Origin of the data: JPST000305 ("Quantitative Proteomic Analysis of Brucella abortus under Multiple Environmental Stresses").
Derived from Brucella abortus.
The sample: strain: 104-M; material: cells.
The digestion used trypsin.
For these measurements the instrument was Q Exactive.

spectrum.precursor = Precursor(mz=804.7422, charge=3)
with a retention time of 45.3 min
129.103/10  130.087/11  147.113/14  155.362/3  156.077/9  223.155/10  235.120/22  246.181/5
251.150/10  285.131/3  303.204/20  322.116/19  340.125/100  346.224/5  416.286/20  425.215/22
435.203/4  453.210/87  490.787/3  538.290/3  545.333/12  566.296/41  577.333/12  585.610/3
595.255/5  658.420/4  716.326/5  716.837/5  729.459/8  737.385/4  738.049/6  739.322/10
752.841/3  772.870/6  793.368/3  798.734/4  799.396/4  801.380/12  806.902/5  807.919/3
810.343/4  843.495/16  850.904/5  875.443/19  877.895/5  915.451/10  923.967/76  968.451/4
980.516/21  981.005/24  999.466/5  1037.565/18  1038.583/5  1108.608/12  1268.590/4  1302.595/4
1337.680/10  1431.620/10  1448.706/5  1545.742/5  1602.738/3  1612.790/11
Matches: {"SDHIIPHFQNDAGHNAIEIGVK": "99%"}
Modifications: none; Elemental formula: C106H162N32O33; Calculated mass: 2411.1982 Da; Share of listed intensity explained: 81%; Backbone bonds with an ion: 18 of 21; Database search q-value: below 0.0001; Protein's organism: Brucella abortus
Peak labels: 340.125 b3 | 453.210 b4 | 923.967 y17^2 | 566.296 b5 | 235.120 PH internal | 425.215 a4 | 980.516 y18^2 | 303.204 y3 | 416.286 y4 | 322.116 b3-H2O | 875.443 y16^2 | 1037.565 y10 | 843.495 y8 | 147.113 y1 | 1108.608 y11 | 545.333 y5 | 130.087 y1-NH3 | 1612.790 y15 | 251.150 HI internal | 223.155 HI-CO internal | 129.103 y1-H2O | 915.451 y17-NH3^2 | 739.322 PHFQND internal | 1337.680 y13 | 729.459 y7 | 806.902 y15^2 | 877.895 b16^2 | 1448.706 y14-NH3 | 716.837 b13^2 | 246.181 y2 | 435.203 b4-H2O | 737.385 y20^3 | 798.734 precursor-H2O^3 | 658.420 y6 | 490.787 y9^2